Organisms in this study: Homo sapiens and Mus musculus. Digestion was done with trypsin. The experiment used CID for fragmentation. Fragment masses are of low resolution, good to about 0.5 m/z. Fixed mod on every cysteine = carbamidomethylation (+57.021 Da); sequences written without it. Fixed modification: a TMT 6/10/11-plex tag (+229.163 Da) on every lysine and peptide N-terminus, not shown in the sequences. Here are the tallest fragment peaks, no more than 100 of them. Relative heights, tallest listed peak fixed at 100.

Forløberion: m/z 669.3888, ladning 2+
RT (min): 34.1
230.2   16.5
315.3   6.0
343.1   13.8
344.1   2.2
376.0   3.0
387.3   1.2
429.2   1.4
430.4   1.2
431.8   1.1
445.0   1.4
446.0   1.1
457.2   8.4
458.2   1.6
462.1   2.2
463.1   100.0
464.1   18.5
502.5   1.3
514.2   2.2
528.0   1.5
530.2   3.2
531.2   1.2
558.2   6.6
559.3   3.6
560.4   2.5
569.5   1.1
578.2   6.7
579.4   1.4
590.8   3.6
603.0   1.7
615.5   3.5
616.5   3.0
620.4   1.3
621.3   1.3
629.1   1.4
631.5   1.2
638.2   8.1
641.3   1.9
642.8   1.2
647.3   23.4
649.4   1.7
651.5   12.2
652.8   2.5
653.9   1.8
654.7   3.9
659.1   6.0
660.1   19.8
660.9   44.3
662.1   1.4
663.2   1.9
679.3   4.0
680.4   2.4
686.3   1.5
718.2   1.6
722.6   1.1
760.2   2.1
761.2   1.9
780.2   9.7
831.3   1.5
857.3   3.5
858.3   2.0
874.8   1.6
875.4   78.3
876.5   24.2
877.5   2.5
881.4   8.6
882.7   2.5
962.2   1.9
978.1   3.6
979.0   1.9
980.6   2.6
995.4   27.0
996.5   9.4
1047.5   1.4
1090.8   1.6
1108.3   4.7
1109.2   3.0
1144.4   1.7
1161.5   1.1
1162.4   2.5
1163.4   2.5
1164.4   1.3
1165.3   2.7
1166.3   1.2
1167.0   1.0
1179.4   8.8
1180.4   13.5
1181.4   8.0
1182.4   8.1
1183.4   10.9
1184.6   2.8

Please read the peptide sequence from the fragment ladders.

The precursor ion (m/z 669.3888, charge 2+) has a neutral mass of 1336.763 Da.

y ladder as read from the C-terminus, with water plus a proton (19.018) as the base:
y1 376.0: +357.0 = K(+229.16)
y2 463.1: +87.1 = S
y3 578.2: +115.1 = D
y4 679.3: +101.1 = T
y5 780.2: +100.9 = T
y6 881.4: +101.2 = T
y7 995.4: +114.0 = N
Gap between the last y ion and the whole peptide (MH+): 342.4 = L/I with the terminal +229.16

b-ion series, N-terminus onward, starting at 1.007 (a proton):
b1 343.1: +342.1 = L/I with the terminal +229.16
b2 457.2: +114.1 = N
b3 558.2: +101.0 = T
b4 659.1: +100.9 = T
b5 760.2: +101.1 = T
b6 875.4: +115.2 = D
Step from the final b ion to the whole peptide (MH+ - H2O): 444.4 = maybe K(+229.16) + S; order not shown

This spectrum was matched to INTTTDSK, which has a computed mass of 1336.760 Da. The masses do not tell L from I, so that choice is not read from the ladders.

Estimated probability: 0.99
Assignments: 376.0: y1; 463.1: y2; 578.2: y3; 679.3: y4; 780.2: y5; 881.4: y6; 995.4: y7; 343.1: b1; 457.2: b2; 558.2: b3; 659.1: b4; 760.2: b5; 875.4: b6; 857.3: b6-H2O; 315.3: a1; 530.2: a3; 660.1: precursor-H2O(2+); 458.2: b2 M+1; 464.1: y2 M+1; 579.4: y3 M+1; 876.5: b6 M+1; 996.5: y7 M+1